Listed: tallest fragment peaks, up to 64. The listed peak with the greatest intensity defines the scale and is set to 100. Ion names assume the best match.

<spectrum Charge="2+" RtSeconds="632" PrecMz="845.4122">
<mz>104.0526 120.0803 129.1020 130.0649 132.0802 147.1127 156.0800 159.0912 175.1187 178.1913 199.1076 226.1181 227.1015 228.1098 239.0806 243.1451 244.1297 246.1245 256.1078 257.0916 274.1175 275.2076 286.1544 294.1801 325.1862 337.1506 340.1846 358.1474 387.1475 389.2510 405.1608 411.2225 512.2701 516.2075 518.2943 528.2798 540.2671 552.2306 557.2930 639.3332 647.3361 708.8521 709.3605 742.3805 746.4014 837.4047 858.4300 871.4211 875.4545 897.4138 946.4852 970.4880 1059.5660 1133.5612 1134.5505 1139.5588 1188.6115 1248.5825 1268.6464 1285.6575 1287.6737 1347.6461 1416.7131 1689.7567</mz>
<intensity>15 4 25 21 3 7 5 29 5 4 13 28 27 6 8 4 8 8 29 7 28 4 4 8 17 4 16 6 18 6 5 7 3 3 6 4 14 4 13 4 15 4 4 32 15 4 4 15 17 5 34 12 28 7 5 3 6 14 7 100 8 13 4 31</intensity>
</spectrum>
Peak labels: 104.0526 immonium M, 129.1020 y1-H2O, 147.1127 y1, 159.0912 immonium W, 199.1076 internal PE-CO, 227.1015 internal PE, 243.1451 internal NK, 246.1245 a2, 256.1078 b2-H2O, 274.1175 b2, 275.2076 y2, 340.1846 internal PEL, 387.1475 b3-H2O, 389.2510 y3, 405.1608 b3, 411.2225 internal PELA, 518.2943 y4, 540.2671 internal PELAE, 639.3332 internal PELAEV, 647.3361 y5, 708.8521 y12²⁺, 746.4014 y6, 858.4300 y7-NH3, 875.4545 y7, 946.4852 y8, 1059.5660 y9, 1188.6115 y10, 1268.6464 y11-NH3, 1285.6575 y11, 1416.7131 y12
Best match: WSMPELAEVEENKK - 99%
Mods: none
Calculated monoisotopic mass: 1688.8080 Da
Mass error: +1.1 ppm
Matched intensity: 61%
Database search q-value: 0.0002
Observed mass: 1688.810 Da

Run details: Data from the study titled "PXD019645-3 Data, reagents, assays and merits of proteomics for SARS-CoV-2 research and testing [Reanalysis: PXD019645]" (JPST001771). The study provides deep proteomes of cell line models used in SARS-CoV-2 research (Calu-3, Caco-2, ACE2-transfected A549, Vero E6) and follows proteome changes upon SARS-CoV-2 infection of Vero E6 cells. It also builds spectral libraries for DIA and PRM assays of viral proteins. Sample details: material: cells. Digest: trypsin. Acquisition was done on Orbitrap Fusion Lumos.